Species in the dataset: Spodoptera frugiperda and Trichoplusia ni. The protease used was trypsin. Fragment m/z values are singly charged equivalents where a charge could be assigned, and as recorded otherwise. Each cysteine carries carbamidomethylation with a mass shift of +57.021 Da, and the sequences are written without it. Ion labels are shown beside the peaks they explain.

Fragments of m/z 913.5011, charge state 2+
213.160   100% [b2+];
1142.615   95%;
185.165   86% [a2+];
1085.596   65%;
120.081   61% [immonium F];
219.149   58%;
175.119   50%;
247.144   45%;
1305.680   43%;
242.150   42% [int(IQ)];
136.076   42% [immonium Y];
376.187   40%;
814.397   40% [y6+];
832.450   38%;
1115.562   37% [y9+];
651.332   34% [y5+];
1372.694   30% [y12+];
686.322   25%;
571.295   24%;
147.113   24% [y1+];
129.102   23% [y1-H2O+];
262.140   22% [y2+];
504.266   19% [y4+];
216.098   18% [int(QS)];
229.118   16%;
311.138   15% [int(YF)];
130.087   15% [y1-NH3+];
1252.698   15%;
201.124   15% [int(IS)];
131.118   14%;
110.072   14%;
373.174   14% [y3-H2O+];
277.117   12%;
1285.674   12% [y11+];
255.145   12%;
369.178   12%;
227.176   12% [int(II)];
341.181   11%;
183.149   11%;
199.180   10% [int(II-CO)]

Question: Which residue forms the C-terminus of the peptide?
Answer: The residue is lysine (K).

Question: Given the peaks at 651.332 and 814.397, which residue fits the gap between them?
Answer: gap=163.065; residue=tyrosine (Y); residue mass=163.063

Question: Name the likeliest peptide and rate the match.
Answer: VIIQSGISTIYFLEDK [almost certain, 99%]

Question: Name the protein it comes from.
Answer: Probable deoxycytidylate deaminase (LOC118271271, A0A9R0D7C0, Spodoptera frugiperda), residues 125 to 140; the same sequence is also encoded elsewhere (other genes: 1).